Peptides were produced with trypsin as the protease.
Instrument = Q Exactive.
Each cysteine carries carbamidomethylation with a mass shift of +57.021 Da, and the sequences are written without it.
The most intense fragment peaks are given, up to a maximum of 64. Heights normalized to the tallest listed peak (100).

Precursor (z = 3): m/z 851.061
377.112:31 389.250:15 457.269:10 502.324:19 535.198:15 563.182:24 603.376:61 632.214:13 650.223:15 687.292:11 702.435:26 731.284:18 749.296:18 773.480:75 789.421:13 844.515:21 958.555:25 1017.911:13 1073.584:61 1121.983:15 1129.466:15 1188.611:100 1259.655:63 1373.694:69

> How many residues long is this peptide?
Length: 23 residues.

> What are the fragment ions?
{"502.324": "y4", "603.376": "y5", "702.435": "y6", "773.480": "y7", "844.515": "y8", "958.555": "y9", "1073.584": "y10", "1188.611": "y11", "1259.655": "y12", "1373.694": "y13", "377.112": "b3", "650.223": "b5", "749.296": "b6", "632.214": "b5-H2O", "731.284": "b6-H2O", "457.269": "internal TLEL"}

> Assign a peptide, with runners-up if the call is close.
{"NM(ox)DWSVVDSQNADDNAAVTLELK": "99%"}

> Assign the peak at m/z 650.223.
The m/z 650.223 peak is b5, meaning the first 5 residues (NMDWS), charge 1+.

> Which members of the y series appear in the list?
y4, y5, y6, y7, y8, y9, y10, y11, y12 and y13.